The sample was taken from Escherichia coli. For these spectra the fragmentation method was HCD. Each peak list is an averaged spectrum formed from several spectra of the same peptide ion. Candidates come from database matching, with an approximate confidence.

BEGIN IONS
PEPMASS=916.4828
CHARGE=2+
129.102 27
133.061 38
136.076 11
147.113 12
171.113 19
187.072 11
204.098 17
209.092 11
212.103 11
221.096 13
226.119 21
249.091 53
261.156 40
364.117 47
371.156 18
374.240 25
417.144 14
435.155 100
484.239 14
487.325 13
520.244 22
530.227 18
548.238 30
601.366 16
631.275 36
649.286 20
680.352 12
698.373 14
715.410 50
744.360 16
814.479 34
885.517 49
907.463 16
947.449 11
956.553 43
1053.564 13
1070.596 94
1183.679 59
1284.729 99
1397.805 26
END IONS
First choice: M[Oxidation]TDALTLNAAVNNLLNK
Assignment confidence: 99%
Formula: C77H134N22O27S; Share of listed intensity explained: 89%; Backbone bonds with an ion: 15 of 16; Stretches of unproven order: M1-T2
Assigned peaks: 129.102: y1-H2O | 147.113: y1 | 171.113: int(AV) | 187.072: int(DA) | 221.096: a2 | 249.091: b2 | 261.156: y2 | 364.117: b3 | 371.156: b4-CH4SO | 374.240: y3 | 417.144: b4-H2O | 435.155: b4 | 484.239: b5-CH4SO | 487.325: y4 | 520.244: a5 | 530.227: b5-H2O | 548.238: b5 | 601.366: y5 | 631.275: b6-H2O | 649.286: b6 | 698.373: b7-CH4SO | 715.410: y6 | 744.360: b7-H2O | 814.479: y7 | 885.517: y8 | 947.449: b9 | 956.553: y9 | 1053.564: y10-NH3 | 1070.596: y10 | 1183.679: y11 | 1284.729: y12 | 1397.805: y13